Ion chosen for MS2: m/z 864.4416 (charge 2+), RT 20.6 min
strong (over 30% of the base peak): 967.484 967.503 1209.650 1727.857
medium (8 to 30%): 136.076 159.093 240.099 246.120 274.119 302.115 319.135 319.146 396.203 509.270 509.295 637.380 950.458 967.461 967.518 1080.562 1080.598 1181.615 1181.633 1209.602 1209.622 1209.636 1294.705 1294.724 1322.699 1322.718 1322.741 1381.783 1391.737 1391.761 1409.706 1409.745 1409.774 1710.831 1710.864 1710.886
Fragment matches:
319.135 y2+ +WN
240.099 b2+ +[Gln->pyro-Glu]-QQ
396.203 b3+ +R
637.380 b5+ +LK
967.503 b8+ +SQD
1080.562 b9+ +L
1209.622 b10+ +E
1322.699 b11+ +L
1409.745 b12+ +S
302.115 y2-NH3+
950.458 b8-NH3+
1391.737 b12-H2O+
1181.633 a10+
1294.724 a11+
159.093 W immonium
Proposed sequence: [Gln->pyro-Glu]-QQRLKSQDLELSWN
Chance of being right: 99%
Other candidates: n/a
PTMs: cyclisation to pyroglutamate on the N-terminus; Formula: C75H118N22O25; Intensity explained: 35%; Bonds covered: 8 of 13; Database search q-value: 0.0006; Organism: Homo sapiens; Neutral mass: 1726.869 Da

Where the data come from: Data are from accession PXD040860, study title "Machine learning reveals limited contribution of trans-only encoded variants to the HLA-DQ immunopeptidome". Species of origin: Homo sapiens. Sample conditions: run type: fraction series; strain: IHW09090; material: HLA-homozygous B lymphoblastoid cells; medium: RPMI with 15% fetal bovine serum and sodium pyruvate; extract: HLA-DQ-bound peptides (SPVL3 antibody affinity eluate); fraction: RP-HPLC fraction 22. Data were acquired on peptides that had not been treated with a protease. Instrument = TripleTOF 5600.